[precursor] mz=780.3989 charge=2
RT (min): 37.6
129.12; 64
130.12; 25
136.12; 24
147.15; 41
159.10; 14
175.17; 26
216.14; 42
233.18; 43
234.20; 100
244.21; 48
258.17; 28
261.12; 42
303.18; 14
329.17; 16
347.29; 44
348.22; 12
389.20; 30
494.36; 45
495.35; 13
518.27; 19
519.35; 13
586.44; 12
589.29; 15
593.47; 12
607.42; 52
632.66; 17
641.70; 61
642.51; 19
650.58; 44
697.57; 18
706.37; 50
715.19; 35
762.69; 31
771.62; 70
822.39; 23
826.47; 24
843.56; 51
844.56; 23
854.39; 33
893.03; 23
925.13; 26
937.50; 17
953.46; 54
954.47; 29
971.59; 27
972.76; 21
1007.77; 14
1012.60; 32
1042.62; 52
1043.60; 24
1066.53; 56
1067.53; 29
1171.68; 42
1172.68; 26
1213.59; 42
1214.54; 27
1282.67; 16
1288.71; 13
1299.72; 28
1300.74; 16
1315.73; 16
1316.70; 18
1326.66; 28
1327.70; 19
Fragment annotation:
y1 +K: 147.15
y2 +S: 234.20
y3 +L: 347.29
y4 +F: 494.36
y5 +L: 607.42
y6 +V: 706.37
y7 +H: 843.56
y8 +Q: 971.59
y9 +A: 1042.62
y10 +E: 1171.68
y10 2+: 586.44
y11 +Q: 1299.72
y11 2+: 650.58
y12 2+ +E: 715.19
b2 +ME: 261.12
b3 +Q: 389.20
b4 +E: 518.27
b5 +A: 589.29
b7 +QH: 854.39
b8 +V: 953.46
b9 +L: 1066.53
b10 +F: 1213.59
b11 +L: 1326.66
y1-H2O: 129.12
y3-H2O: 329.17
y11-NH3: 1282.67
a2: 233.18
y7-NH3 or a7: 826.47
parent-H2O 2+: 771.62
y4 isotope: 495.35
y7 isotope: 844.56
b8 isotope: 954.47
y8 isotope: 972.76
y9 isotope: 1043.60
b9 isotope: 1067.53
y10 isotope: 1172.68
b10 isotope: 1214.54
y11 isotope: 1300.74
b11 isotope: 1327.70
Putative peptide: MEQEAQHVLFLSK
Match confidence: very strong, 99%
Could also be: -
Modified residues: none
Calculated mass: 1558.7814 Da
Precursor mass error: +1.2 ppm
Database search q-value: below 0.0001
Neutral mass: 1558.783 Da

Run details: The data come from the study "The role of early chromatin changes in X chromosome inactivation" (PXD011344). Organism(s): Mus musculus. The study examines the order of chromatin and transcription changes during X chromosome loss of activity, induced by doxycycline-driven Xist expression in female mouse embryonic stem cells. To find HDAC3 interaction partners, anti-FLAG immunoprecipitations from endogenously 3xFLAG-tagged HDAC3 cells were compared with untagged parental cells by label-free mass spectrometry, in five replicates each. Nuclear extracts, anti-FLAG M2 magnetic bead IP, on-bead trypsin/LysC digestion, C18 StageTip desalting; nano-LC on 50 cm C18 column, 100 min gradient, Orbitrap Fusion with HCD fragmentation and ion trap MS2; label-free quantification. Sample conditions: strain: TX1072 female embryonic stem cell line or derived clone; material: embryonic stem cell nuclear extract; extract: anti-FLAG immunoprecipitation, on-bead digest. Proteins were subjected to digestion with trypsin. MS instrument: Orbitrap Fusion | fragmentation: HCD. The fragment scans are low resolution (about ±0.5 m/z).